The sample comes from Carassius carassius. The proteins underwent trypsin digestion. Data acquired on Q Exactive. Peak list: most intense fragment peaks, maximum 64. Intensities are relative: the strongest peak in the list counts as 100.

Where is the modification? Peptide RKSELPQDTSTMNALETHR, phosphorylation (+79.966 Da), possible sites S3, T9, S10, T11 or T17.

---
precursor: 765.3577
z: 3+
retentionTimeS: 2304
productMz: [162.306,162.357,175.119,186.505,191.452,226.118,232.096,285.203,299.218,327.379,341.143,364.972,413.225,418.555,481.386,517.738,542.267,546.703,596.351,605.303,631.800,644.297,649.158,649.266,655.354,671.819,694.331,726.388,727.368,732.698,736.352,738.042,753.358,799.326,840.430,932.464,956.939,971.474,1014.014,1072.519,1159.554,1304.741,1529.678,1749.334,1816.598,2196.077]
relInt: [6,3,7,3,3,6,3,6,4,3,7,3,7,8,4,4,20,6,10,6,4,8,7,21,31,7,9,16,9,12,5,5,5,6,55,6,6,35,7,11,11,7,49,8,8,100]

It is S3, and not T9, that fits b8++ at 517.738 and b5 at 694.331. The ions b8++ at 517.738, b5 at 694.331 and y10 at 1159.554 fit S3 and not S10. b5 at 694.331, y9 at 1072.519 and y10 at 1159.554 will fit S3 but will not fit T11. The peptide is RKS[Phospho]ELPQDTSTMNALETHR; the site is S3.

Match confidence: 99%
Assigned peaks: y1 (175.119), int. PQ (226.118), b2 (285.203), int. PQD (341.143), y3 (413.225), b8++ (517.738), y4 (542.267), b5-H3PO4 (596.351), y5 (655.354), b5 (694.331), y6 (726.388), prec-H3PO4+++ (732.698), y7 (840.430), y8 (971.474), y9 (1072.519), y10 (1159.554)